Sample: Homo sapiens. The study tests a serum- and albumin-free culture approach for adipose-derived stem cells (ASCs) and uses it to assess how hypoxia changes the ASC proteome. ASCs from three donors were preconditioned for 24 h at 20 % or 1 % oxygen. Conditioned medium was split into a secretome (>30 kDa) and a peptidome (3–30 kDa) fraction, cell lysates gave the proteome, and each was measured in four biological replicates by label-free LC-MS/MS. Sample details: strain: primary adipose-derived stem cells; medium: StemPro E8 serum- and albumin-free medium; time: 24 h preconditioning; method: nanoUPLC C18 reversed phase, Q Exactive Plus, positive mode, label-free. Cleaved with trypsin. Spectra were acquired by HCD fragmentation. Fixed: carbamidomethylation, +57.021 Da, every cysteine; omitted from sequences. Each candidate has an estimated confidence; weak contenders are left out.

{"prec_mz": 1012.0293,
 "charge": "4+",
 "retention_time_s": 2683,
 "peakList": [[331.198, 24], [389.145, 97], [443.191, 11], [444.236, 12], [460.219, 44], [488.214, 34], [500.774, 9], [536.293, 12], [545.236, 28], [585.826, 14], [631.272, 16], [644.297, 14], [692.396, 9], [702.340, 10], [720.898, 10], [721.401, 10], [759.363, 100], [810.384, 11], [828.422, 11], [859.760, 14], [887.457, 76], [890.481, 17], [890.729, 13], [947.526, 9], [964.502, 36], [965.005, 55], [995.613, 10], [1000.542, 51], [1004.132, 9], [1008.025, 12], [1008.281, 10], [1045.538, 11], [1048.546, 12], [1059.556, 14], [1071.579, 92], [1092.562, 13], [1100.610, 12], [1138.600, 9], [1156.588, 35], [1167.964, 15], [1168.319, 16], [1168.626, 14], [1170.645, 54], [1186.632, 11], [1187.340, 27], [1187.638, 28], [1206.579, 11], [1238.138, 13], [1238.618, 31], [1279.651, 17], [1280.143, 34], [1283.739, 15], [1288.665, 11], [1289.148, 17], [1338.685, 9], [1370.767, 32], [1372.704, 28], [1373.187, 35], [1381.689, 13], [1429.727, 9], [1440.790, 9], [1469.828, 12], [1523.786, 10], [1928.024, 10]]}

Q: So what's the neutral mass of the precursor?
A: It comes to 4044.088 Da, via (m/z − 1.00728) × 4.

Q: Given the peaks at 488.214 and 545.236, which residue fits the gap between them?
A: A difference of 57.022 is observed; it matches glycine (G), residue mass 57.021.

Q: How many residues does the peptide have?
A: Number of residues: 37.

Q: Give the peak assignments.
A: y3 (331.198), b3 (389.145), y8²⁺ (444.236), a4 (460.219), b4 (488.214), y9²⁺ (500.774), y10²⁺ (536.293), b5 (545.236), y11²⁺ (585.826), y6 (702.340), y7 (759.363), b8-H2O (810.384), y8 (887.457), b17²⁺ (964.502), b17²⁺ 13C (965.005), y9 (1000.542), b19²⁺ (1048.546), y20²⁺ (1059.556), y10 (1071.579), b21²⁺ (1156.588), y11 (1170.645), y33³⁺ (1186.632), b11 (1206.579), y12 (1283.739), y13 (1370.767), b25-NH3²⁺ (1373.187), b25²⁺ (1381.689), b26-NH3²⁺ (1429.727), y14 (1469.828)

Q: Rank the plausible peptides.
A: [-17.0265]-QYNVGPSVSKYPLRNLQPASEYTVSLVAIKGNQESPK
How sure: confident, 99%

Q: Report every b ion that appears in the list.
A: b3, b4, b5, b11, b17, b19, b21 and b25.

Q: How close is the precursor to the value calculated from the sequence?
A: The expected m/z is 1012.0312, making the error -1.9 ppm.

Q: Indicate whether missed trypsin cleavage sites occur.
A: The chain stayed uncut after K10, R14 and K30, which makes 3.